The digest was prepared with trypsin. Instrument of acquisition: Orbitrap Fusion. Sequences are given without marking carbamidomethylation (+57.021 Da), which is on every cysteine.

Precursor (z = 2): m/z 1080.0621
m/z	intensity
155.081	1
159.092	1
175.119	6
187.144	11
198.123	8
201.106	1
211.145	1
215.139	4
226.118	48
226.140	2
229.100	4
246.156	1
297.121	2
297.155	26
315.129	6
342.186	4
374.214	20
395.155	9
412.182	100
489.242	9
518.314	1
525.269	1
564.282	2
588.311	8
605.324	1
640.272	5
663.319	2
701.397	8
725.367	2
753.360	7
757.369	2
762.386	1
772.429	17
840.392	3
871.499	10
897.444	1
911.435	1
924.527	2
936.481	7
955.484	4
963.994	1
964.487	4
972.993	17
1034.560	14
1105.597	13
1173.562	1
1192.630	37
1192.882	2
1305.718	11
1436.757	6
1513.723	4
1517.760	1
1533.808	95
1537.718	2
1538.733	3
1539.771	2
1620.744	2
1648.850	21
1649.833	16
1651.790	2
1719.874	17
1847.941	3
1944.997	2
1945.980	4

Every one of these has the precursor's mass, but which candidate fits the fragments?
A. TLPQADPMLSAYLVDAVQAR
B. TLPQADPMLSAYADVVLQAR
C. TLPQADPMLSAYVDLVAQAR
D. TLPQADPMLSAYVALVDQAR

The answer is D, TLPQADPMLSAYVALVDQAR. In terms of matched b and y ions, the counts are 16 for A, 16 for B, 17 for C and 20 for D.

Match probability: 0.99
Assigned peaks: {"int(PQAD)": 412.182, "y14": 1533.808, "int(PQ)": 226.118, "y11": 1192.630, "int(PQA)": 297.155, "y15": 1648.850, "y3": 374.214, "y16": 1719.874, "y18^2": 972.993, "y7": 772.429, "y9": 1034.560, "y10": 1105.597, "y12": 1305.718, "a2": 187.144, "y8": 871.499, "y4": 489.242, "y5": 588.311, "y6": 701.397, "int(PQ-CO)": 198.123, "y1": 175.119, "y13": 1436.757, "int(QAD)": 315.129, "int(PQADPM)": 640.272, "y18-NH3^2": 964.487, "int(PML)": 342.186, "b2": 215.139, "int(PM)": 229.100, "y17": 1847.941, "y18": 1944.997, "int(PMLSAY)": 663.319, "int(PM-CO)": 201.106, "y2": 246.156, "y18-H2O^2": 963.994, "int(LP)": 211.145}